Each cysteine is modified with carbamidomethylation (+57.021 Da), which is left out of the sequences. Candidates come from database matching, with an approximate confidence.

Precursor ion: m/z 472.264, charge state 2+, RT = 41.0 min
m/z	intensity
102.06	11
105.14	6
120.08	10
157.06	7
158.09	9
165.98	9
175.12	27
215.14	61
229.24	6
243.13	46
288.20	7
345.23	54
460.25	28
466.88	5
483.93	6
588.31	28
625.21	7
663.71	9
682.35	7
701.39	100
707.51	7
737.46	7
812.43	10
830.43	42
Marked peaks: 175.12 [y1]; 288.20 [y2]; 345.23 [y3]; 460.25 [y4]; 588.31 [y5]; 701.39 [y6]; 830.43 [y7]; 243.13 [b2]; 158.09 [y1-NH3]; 812.43 [y7-H2O]; 215.14 [a2]; 102.06 [imm E]
Top candidate: LELQDGIR
How sure: 0.99
Runners-up: -
Modified residues: none
Calculated monoisotopic mass: 942.5134 Da
Bonds covered: 7 of 7
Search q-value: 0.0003
Source protein: Large ribosomal subunit protein bL9 (rplI, A0A9Q3LL88)
Residues: 115-122
Species: Bacillus amyloliquefaciens
Neutral mass: 942.513 Da

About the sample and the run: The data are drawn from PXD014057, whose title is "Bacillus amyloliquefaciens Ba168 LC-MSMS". Sample from Bacillus amyloliquefaciens. Recorded for this sample: strain: Ba168 (CGMCC 6462); material: culture supernatant proteins; medium: inorganic nitrogen medium (glucose, ammonium sulfate); time: 72 h; extract: ammonium sulfate precipitate, tryptic digest. The enzyme used for digestion was trypsin. Spectrometer: Q Exactive.